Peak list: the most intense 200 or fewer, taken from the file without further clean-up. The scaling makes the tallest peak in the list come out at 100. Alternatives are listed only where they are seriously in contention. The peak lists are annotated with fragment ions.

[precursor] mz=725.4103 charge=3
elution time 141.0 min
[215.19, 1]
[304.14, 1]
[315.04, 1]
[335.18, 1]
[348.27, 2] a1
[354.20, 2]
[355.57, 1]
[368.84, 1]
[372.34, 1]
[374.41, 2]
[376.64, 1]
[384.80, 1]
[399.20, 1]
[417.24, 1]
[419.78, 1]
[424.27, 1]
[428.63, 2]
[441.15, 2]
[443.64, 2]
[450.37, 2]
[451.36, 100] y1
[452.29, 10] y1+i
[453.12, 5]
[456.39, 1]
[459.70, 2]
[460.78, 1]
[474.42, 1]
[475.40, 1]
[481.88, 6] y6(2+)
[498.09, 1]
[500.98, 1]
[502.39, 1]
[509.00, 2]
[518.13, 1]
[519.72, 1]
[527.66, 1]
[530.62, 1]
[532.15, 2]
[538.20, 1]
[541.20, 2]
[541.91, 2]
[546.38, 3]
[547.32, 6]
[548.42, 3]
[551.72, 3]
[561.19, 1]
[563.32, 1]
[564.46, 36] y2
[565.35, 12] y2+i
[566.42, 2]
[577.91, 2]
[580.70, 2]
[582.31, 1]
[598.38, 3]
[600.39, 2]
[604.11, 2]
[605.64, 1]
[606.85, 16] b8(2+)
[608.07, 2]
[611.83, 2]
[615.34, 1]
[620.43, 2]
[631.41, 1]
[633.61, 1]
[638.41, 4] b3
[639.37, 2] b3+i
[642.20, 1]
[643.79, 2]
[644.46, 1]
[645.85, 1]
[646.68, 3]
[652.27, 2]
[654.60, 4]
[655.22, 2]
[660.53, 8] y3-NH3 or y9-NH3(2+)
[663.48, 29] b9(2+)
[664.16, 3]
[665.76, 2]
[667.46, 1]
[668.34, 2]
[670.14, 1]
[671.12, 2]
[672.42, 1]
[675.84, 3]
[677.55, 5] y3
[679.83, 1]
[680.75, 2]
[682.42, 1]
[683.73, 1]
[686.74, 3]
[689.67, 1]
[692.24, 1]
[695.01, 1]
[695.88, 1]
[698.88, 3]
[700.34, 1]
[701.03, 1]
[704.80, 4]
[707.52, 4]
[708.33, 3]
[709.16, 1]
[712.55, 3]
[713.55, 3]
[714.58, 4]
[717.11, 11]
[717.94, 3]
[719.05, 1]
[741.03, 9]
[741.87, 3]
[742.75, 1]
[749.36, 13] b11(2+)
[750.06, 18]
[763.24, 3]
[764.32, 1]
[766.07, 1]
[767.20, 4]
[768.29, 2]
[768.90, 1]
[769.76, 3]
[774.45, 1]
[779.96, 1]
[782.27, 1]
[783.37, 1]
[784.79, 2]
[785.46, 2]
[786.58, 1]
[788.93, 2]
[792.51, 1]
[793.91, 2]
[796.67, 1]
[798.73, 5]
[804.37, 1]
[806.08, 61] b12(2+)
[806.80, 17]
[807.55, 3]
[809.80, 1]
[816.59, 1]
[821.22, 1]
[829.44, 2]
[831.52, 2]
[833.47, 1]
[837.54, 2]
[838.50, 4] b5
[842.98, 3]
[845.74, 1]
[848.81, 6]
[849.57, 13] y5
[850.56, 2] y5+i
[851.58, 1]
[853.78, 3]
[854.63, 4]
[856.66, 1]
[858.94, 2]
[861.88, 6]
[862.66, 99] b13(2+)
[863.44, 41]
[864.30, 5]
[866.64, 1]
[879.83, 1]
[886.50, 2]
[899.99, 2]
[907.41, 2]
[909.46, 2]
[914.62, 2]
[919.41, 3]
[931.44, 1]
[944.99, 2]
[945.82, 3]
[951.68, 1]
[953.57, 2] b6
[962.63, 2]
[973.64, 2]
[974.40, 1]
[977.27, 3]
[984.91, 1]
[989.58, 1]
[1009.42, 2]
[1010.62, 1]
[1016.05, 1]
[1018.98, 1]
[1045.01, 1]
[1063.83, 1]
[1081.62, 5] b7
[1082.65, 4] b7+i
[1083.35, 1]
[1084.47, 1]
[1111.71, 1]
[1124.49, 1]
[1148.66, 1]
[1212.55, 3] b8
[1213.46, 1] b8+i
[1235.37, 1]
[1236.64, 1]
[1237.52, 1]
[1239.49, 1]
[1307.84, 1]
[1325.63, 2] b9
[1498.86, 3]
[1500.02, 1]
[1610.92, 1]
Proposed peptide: (tmtpro)-AYVEAN(deam)QMLGDLIK(tmtpro) [moderate, 80%]; else (tmtpro)-AYVEANQ(deam)MLGDLIK(tmtpro) [very low, 15%]
Precursor neutral mass: 2173.209 Da

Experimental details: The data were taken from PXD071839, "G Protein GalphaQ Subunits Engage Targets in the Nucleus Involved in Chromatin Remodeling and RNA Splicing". Biological source: Homo sapiens. Sample details: strain: HEK293A; material: cells; extract: streptavidin pulldown of biotinylated proteins; multiplexed conditions: Galphaq(Q209L)-TurboID, Galphaq(wild type)-TurboID, TurboID-CaaX control. The protease here was trypsin. Mass spectrometer: Orbitrap Fusion. Fragmentation method: CID. Fragment masses are of low resolution, good to about 0.5 m/z.